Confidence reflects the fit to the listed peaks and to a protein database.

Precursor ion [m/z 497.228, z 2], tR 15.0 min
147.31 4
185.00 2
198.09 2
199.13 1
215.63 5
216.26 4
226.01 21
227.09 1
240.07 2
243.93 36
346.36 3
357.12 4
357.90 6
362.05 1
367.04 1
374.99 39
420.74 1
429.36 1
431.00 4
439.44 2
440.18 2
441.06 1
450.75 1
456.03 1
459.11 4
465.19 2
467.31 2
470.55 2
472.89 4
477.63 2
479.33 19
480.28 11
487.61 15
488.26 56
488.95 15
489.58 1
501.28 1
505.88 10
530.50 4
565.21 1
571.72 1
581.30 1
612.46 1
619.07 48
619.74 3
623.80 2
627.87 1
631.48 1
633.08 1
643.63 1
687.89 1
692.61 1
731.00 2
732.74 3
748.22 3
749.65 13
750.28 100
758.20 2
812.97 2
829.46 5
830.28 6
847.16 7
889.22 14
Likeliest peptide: NEMMGNAVK (prob. 0.99)
PTMs: none
Explained intensity: 54%
Cleavages seen: 5 of 8
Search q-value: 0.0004
Organism: Trichococcus patagoniensis
Stretches of unproven order: N1-E2, G5-A7
Peaks accounted for:
226.01 → b2-H2O
243.93 → b2
357.12 → b3-H2O
357.90 → b3-NH3
374.99 → b3
505.88 → b4
619.07 → y6
748.22 → b7
750.28 → y7
830.28 → b8-NH3
847.16 → b8

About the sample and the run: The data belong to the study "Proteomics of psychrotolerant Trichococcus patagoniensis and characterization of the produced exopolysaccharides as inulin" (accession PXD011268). organism=Trichococcus patagoniensis. Experimental condition: strain: DSM 18806T; material: cells; treatment: growth at 30 °C; extract: French press lysate, in-gel tryptic digest; fraction: gel slice b. The protein sample was treated with trypsin for digestion. Instrument: LTQ Orbitrap, CID. MS2 resolution: low (0.5 m/z tolerance).